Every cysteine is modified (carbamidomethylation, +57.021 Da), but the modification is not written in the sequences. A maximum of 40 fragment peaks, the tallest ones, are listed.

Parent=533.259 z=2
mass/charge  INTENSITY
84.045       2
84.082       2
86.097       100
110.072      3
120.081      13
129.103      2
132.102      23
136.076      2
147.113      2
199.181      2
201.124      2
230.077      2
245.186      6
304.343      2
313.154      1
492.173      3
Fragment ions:
m/z 132.102: y1+ +L
m/z 245.186: y2+ +L
m/z 492.173: b4+
m/z 201.124: int SL
m/z 230.077: int DN
m/z 84.045: imm E-H2O
m/z 86.097: imm L/I
m/z 120.081: imm F
Candidate sequences:
- FDNDESLLL: 0.65

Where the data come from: Digestion enzyme: trypsin. Spectra were acquired on Q Exactive.